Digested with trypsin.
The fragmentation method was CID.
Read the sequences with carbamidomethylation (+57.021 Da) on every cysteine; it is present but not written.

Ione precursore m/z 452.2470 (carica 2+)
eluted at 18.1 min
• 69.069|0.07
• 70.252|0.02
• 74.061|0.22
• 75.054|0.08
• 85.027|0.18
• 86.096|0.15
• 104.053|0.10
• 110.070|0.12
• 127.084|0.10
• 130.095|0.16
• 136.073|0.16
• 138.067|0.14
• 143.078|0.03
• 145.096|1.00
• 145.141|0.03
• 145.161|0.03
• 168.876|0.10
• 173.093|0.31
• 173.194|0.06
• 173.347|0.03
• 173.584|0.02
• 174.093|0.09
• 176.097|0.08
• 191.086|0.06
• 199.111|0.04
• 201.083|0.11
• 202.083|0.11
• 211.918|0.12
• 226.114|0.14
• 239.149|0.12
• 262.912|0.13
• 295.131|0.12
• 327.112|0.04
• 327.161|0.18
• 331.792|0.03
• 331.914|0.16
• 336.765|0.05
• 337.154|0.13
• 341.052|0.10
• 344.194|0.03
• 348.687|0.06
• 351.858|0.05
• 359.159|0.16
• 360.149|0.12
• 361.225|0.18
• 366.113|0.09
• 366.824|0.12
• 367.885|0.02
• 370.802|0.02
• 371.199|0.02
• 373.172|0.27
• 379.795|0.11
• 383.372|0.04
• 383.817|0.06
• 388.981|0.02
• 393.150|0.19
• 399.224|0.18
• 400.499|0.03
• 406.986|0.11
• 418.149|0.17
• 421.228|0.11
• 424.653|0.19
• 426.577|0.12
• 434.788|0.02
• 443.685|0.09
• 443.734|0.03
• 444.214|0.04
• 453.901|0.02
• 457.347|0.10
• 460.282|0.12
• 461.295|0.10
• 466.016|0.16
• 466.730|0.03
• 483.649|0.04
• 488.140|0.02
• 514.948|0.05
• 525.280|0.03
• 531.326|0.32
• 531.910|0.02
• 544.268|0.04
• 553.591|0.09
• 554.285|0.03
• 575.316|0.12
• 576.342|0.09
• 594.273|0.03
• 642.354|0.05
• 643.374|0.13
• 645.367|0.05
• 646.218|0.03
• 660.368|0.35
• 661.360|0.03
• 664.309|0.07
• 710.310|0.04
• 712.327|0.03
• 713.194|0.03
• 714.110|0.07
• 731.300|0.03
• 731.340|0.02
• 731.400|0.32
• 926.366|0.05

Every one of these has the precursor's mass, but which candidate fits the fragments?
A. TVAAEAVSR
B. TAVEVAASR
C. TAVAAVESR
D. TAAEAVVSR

The answer is D. Matches among the b and y ions: 2 for A, 3 for B, 3 for C and 9 for D.

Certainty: 0.99
Fragment annotation: 145.096 a2; 660.368 y6; 731.400 y7; 531.326 y5; 173.093 b2; 373.172 b4; 74.061 a1; 361.225 y3; 399.224 int EAVV; 460.282 y4; 642.354 b7; 444.214 b5; 443.734 p-NH3²⁺; 344.194 y3-NH3